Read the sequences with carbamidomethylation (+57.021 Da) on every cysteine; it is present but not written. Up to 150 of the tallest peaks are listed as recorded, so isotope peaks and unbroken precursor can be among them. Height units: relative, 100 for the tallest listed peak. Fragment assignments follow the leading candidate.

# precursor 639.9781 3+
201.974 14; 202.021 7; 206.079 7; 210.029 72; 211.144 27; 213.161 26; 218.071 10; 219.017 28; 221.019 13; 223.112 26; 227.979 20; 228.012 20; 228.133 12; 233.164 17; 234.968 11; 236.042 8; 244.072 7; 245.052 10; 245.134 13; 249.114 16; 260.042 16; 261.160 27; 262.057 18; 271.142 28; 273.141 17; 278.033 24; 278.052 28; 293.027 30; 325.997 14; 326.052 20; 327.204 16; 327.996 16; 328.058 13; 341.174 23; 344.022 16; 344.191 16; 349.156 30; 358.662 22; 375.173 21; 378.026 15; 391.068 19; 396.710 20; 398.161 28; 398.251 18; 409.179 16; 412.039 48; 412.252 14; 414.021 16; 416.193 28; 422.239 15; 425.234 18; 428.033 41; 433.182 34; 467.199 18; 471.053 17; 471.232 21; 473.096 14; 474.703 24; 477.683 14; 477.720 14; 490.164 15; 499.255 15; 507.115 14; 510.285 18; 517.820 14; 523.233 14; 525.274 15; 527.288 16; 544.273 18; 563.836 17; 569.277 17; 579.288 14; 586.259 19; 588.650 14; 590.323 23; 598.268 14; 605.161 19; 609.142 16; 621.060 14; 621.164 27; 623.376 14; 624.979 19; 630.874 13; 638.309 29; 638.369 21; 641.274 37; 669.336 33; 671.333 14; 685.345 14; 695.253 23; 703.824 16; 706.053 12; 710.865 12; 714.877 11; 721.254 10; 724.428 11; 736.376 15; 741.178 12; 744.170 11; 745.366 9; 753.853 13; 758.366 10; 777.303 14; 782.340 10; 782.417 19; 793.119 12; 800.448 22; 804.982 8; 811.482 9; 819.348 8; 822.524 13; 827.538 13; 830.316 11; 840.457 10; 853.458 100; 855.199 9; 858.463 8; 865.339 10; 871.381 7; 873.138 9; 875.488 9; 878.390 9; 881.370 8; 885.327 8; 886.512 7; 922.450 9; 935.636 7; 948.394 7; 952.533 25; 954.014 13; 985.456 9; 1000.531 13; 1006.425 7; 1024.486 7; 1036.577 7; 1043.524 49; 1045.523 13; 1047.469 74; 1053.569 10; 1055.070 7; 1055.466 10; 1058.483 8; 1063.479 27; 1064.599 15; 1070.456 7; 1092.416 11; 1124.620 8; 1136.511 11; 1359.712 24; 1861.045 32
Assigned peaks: 261.160 is y(2) | 669.336 is y(5) | 782.417 is y(6) | 853.458 is y(7) | 952.533 is y(8) | 1053.569 is y(9) | 527.288 is y(9)++ | 1124.620 is y(10) | 695.253 is b(7) | 865.339 is b(9) | 1136.511 is b(12) | 948.394 is b(10)-H2O | 1047.469 is b(11)-H2O
Best hit: SFCAGGDVATVAIFNFNK
Certainty: strong
Mods: only the fixed ones
Molecular formula: C86H128N22O26S
Calculated mass: 1916.9091 Da
Error: +1.8 ppm
Bond coverage: 8 of 17
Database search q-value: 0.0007
Protein: Small ribosomal subunit protein mS47 (EHD3, P28817)
Measured neutral mass: 1916.912 Da
Stretches of unproven order: S1-D7, F14-F16, N17-K18

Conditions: The sample material stems from Saccharomyces cerevisiae. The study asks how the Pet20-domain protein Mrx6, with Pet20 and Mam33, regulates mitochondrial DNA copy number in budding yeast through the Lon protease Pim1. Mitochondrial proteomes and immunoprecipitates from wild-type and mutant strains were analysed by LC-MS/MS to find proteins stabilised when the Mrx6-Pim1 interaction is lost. Sample details: material: mitochondria. The protease used was trypsin. For these measurements the instrument was impact II. Charge deconvolution was applied to those fragments whose charge was readable.